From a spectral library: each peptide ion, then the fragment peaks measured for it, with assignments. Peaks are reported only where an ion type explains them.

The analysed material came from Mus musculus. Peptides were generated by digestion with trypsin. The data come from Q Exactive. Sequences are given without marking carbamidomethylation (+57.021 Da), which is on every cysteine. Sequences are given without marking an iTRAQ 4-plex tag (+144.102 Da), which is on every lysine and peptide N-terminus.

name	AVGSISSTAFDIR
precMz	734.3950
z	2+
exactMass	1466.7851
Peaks
[120.081, 9.1] immonium F|[145.109, 27.2] intact tag|[158.092, 9.1] y1-NH3|[175.119, 55.9] y1|
[188.151, 12.0] a1|[216.146, 27.7] b1|[271.176, 8.5] y2-NH3|[287.221, 6.4] a2|
[288.203, 100.0] y2|[315.214, 6.6] b2|[372.235, 11.3] b3|[441.257, 18.6] b4-H2O|
[459.267, 14.9] b4|[659.384, 6.4] b6|[791.406, 6.3] y7-H2O|[809.415, 17.3] y7|
[896.447, 13.3] y8|[991.520, 35.3] y9-H2O|[1096.566, 7.9] y10|[1153.582, 22.0] y11|
[1252.654, 15.2] y12
Match probability: 90%

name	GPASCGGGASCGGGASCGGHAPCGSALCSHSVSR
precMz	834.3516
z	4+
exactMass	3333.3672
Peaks
[110.071, 22.4] immonium H|[133.043, 32.2] immonium C(cam)|[174.136, 6.3] a1|[175.119, 16.0] y1|
[202.131, 7.6] b1|[209.103, 10.4] internal HA|[218.059, 7.0] internal CG|[248.069, 7.5] internal SC|
[252.109, 9.6] internal GGH|[262.151, 9.6] y2|[275.081, 10.4] internal CGG|[323.145, 7.8] internal GGHA|
[342.226, 12.4] a3|[370.220, 41.4] b3|[439.242, 28.8] b4-H2O|[448.251, 26.5] y4|
[457.252, 20.3] b4|[472.159, 8.7] internal CSHS|[585.309, 21.9] y5|[617.283, 14.0] b5|
[672.340, 21.7] y6|[674.303, 14.8] b6|[709.322, 10.1] y13++|[731.326, 26.0] b7|
[760.353, 7.7] a8|[788.348, 100.0] b8|[831.390, 14.1] a9|[832.373, 39.5] y7|
[859.384, 43.4] b9|[928.406, 19.1] b10-H2O|[945.455, 17.0] y8|[946.416, 13.4] b10|
[1016.495, 12.5] y9|[1103.527, 8.5] y10|[1114.968, 6.4] y23++|[1160.548, 18.5] y11|
[1320.574, 9.8] y12|[1399.620, 7.8] y13-H2O|[1400.615, 10.8] y13-NH3|[1417.630, 77.3] y13|
[1488.672, 21.2] y14
Match probability: 99%

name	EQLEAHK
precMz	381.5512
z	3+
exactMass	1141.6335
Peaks
[102.055, 9.7] immonium E|[110.071, 60.0] immonium H|[145.108, 25.9] intact tag|[181.109, 2.6] internal AH-CO|
[209.103, 3.4] internal AH|[214.641, 21.1] y2++|[246.156, 7.3] a1|[274.152, 13.0] b1|
[274.188, 2.2] y1-NH3|[291.215, 100.0] y1|[374.216, 3.9] a2|[402.211, 28.6] b2|
[410.263, 2.3] y2-H2O|[428.274, 14.3] y2|[487.300, 7.2] a3|[499.312, 4.5] y3|
[515.295, 11.0] b3|[610.343, 2.1] y4-H2O|[644.339, 5.2] b4
Match probability: 99%

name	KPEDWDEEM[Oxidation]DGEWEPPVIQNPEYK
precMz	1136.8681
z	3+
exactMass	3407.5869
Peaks
[145.109, 6.6] intact tag|[159.092, 31.4] immonium W|[169.133, 25.5] internal PV-CO|[195.113, 7.6] internal PP|
[197.128, 21.2] internal PV|[227.102, 8.6] internal PE|[291.215, 31.6] y1|[294.180, 23.7] internal PPV|
[310.212, 5.8] internal PVI|[342.129, 7.9] internal PED|[379.719, 11.6] b4++|[407.264, 19.5] internal PPVI|
[417.305, 30.5] b1|[438.270, 5.8] internal PVIQ|[454.278, 63.8] y2|[530.271, 22.4] b6++|
[535.325, 13.8] internal PPVIQ|[552.312, 5.1] internal PVIQN|[565.311, 5.5] y3-H2O|[583.322, 9.9] y3|
[594.793, 12.2] b7++|[643.236, 6.2] internal PEDWD|[643.401, 9.1] b3|[649.366, 14.5] internal PPVIQN|
[659.316, 10.2] b8++|[664.870, 24.7] y10++|[680.374, 100.0] y4|[758.427, 46.7] b4|
[777.387, 4.7] y5-NH3|[790.342, 5.6] b10++|[794.416, 25.3] y5|[818.856, 6.9] b11++|
[905.450, 17.3] y6-NH3|[922.479, 13.4] y6|[944.510, 5.2] b5|[1035.555, 12.2] y7|
[1059.536, 19.6] b6|[1134.629, 4.9] y8|[1188.573, 10.6] b7|[1231.682, 10.8] y9|
[1317.617, 8.0] b8|[1328.732, 16.9] y10
Match probability: 99%

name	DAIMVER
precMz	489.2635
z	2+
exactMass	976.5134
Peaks
[102.055, 5.2] immonium E|[104.053, 5.6] immonium M|[112.087, 6.3] immonium R-NH3|[145.108, 30.3] intact tag|
[157.108, 2.9] y1-H2O|[157.134, 3.1] internal AI-CO|[158.093, 17.1] y1-NH3|[175.119, 100.0] y1|
[185.128, 4.5] internal AI|[201.123, 3.8] internal VE-CO|[203.121, 7.0] internal MV-CO|[229.118, 6.5] internal VE|
[231.116, 6.4] internal MV|[260.136, 38.2] b1|[287.135, 16.9] y2-NH3|[303.178, 10.1] a2|
[304.161, 10.2] y2|[316.169, 9.3] internal AIM|[331.173, 38.5] b2|[360.158, 3.2] internal MVE|
[386.203, 12.2] y3-NH3|[403.230, 9.2] y3|[416.263, 21.2] a3|[444.258, 65.0] b3|
[517.243, 6.9] y4-NH3|[534.271, 33.0] y4|[547.303, 7.1] a4|[575.299, 40.3] b4|
[646.372, 3.2] a5|[647.355, 22.0] y5|[674.367, 7.4] b5|[718.392, 70.1] y6
Match probability: 99%